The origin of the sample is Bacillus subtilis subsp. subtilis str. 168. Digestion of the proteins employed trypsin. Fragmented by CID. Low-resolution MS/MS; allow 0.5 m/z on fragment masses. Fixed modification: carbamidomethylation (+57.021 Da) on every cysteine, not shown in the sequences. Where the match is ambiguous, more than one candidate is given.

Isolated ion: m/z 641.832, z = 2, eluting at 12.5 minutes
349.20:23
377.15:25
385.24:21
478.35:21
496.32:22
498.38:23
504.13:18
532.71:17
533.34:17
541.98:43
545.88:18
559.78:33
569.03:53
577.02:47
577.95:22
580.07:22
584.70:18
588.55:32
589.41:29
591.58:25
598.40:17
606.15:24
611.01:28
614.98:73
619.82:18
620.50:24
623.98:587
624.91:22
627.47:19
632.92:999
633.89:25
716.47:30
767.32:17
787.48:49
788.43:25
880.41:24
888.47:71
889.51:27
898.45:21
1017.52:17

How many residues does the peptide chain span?
Residue count: 12.

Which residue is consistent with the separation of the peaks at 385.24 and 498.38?
Subtraction gives 113.14, which matches the residue mass of leucine or isoleucine (L/I) (113.08).

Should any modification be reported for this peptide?
The answer is no.

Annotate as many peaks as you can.
y(3) 385.24, y(4) 498.38, y(6) 716.47, y(7) 787.48, y(8) 888.47, y(10)^2 541.98, b(5) 496.32, b(9) 898.45, b(4)-H2O 377.15, b(5)-H2O 478.35, b(9)-H2O 880.41, b(10)-H2O 1017.52, p-H2O^2 632.92, y(7) iso1 788.43, y(8) iso1 889.51

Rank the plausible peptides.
{"EAGHTAAFIHTK": 0.99}

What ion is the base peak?
It is p-H2O^2 at m/z 632.92: the whole peptide after loss of water.

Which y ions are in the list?
y3, y4, y6, y7, y8 and y10.

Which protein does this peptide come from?
Putative dipeptidase YkvY (ykvY, O31689), residues 13 to 24.